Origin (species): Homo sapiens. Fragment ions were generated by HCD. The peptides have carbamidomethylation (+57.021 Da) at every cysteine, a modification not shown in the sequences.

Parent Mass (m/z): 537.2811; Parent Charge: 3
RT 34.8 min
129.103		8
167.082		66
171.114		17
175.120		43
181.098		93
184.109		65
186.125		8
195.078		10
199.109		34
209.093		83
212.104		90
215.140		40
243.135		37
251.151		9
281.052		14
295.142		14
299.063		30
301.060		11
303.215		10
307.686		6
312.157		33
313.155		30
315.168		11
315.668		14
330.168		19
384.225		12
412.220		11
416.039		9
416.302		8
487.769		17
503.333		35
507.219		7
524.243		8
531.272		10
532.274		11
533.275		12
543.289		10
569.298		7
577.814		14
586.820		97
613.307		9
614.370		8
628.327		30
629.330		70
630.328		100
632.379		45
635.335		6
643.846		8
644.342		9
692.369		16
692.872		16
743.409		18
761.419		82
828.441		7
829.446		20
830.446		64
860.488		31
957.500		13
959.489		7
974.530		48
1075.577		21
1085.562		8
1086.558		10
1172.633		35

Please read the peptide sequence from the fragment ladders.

Taking the precursor at m/z 537.2811 with its charge of 3+, we get a neutral mass of 1608.821 Da.

y series from the C-terminal end, starting value H2O + H+ (19.018):
y1 175.120: +156.102 = R
y2 303.215: +128.095 = K
y3 416.302: +113.087 = L/I
y4 503.333: +87.031 = S
y5 632.379: +129.046 = E
y6 761.419: +129.040 = E
y7 860.488: +99.069 = V
y8 974.530: +114.042 = N
y9 1075.577: +101.047 = T
y10 1172.633: +97.056 = P
The last y ion falls 437.20 short of MH+, which corresponds to a gap (residues unknown)

From these steps alone: [437.20]PTNVEESLKR. Mass does not tell L from I, so L stands for either.

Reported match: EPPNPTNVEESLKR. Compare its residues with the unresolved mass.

437.20 Da is EPPN, whose residues add up to 437.191.
Calculated mass 1608.811 Da; observed 1608.821 Da.

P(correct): 0.99
Marked peaks: 175.12 (y1), 199.11 (a2), 209.09 (b2-H2O), 295.14 (int NPT-H2O), 303.22 (y2), 307.69 (y5-H2O(2+)), 312.16 (int ESL-H2O), 313.16 (int NPT), 315.17 (int TNV), 330.17 (int ESL), 412.22 (int PTNV), 416.30 (y3), 487.77 (y8(2+)), 503.33 (y4), 531.27 (p-H2O(3+)), 577.81 (y10-H2O(2+)), 586.82 (y10(2+)), 614.37 (y5-H2O), 632.38 (y5), 635.34 (y11-NH3(2+)), 643.85 (y11(2+)), 644.34 (y11(2+) isotope), 692.37 (y12(2+)), 692.87 (y12(2+) isotope), 743.41 (y6-H2O), 761.42 (y6), 860.49 (y7), 957.50 (y8-NH3), 974.53 (y8), 1075.58 (y9), 1172.63 (y10)